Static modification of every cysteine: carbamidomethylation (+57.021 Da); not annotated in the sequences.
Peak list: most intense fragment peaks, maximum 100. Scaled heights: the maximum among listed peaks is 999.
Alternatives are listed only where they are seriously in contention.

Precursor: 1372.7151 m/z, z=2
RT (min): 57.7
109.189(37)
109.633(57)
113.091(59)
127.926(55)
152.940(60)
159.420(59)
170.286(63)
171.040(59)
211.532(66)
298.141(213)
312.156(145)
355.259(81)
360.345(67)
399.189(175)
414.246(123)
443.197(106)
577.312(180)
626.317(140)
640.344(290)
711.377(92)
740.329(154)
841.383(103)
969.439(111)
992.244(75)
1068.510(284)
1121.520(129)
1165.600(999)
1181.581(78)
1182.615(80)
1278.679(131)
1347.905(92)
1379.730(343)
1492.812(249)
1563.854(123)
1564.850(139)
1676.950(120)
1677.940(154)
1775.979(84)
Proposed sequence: [+26.0157]-IGDMPAETQVLALTIPANTAAPEAPAR
Match probability: 0.90
Calculated mass: 2743.4215 Da | Cleavages seen: 14 of 26 | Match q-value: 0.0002 | Observed mass: 2743.416 Da
Assignments: int. PAE (298.141), b3 (312.156), int. PAET (399.189), y4 (414.246), b4 (443.197), int. PAETQV (626.317), y6 (640.344), y7 (711.377), b7 (740.329), b8 (841.383), b9 (969.439), b10 (1068.510), y12 (1165.600), b11 (1181.581), y13 (1278.679), y14 (1379.730), y15 (1492.812), y16 (1563.854), y16 13C (1564.850), y17 (1676.950), y17 13C (1677.940)

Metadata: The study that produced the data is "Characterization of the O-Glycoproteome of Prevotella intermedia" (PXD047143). This sample is of Prevotella intermedia ATCC 25611 = DSM 20706 origin. The sample: strain: ATCC 25611. Digest: trypsin. The instrument used was Orbitrap Fusion Lumos.